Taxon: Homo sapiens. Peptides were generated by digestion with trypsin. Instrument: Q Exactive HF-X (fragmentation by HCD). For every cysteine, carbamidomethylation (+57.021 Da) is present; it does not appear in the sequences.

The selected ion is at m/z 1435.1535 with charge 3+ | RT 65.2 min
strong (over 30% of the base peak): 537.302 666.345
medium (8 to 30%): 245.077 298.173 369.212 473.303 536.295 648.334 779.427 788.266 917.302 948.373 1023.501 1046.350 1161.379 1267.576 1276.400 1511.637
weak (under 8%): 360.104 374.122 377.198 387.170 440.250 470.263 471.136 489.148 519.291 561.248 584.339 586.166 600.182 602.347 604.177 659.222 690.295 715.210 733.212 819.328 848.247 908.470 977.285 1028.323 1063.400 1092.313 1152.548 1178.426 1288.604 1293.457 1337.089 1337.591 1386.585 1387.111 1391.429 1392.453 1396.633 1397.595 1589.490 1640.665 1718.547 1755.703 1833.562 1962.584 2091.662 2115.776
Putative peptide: K(+4)EDS(ph)DEEEDDDS(ph)EEDEEDDEDEDEDEDEIEPAAM(ox)K(+4)
ID confidence: secure
Other candidates: -
PTMs: a SILAC label on K1, phosphorylation on S4, phosphorylation on S12, oxidation on M34 and a SILAC label on K35; Elemental formula: C158H225[2H]8N37O97P2S; Share of listed intensity explained: 81%; Protein match: Nucleolin (NCL, P19338); Residues: 142-176; Taxon: Homo sapiens; Observed mass: 4302.439 Da
Assigned peaks:
245.08: internal-ED
298.17: y2
360.10: internal-EDD
369.21: y3
374.12: internal-DEE
377.20: b3
387.17: internal-PAAM(ox)
440.25: y4
473.30: y5-CH4SO
489.15: internal-EEDD
537.30: y5
561.25: b5-H3PO4
602.35: y6-CH4SO
648.33: y6-H2O
659.22: b5
666.35: y6
690.30: b6-H3PO4
779.43: y7
788.27: b6
819.33: b7-H3PO4
908.47: y8
917.30: b7
948.37: b8-H3PO4
1023.50: y9
1046.35: b8
1063.40: b9-H3PO4
1152.55: y10
1161.38: b9
1178.43: b10-H3PO4
1267.58: y11
1276.40: b10
1293.46: b11-H3PO4
1391.43: b11
1511.64: y13
1589.49: b13-H3PO4
1640.67: y14
1718.55: b14-H3PO4
1755.70: y15
1833.56: b15-H3PO4
1962.58: b16-H3PO4
2091.66: b17-H3PO4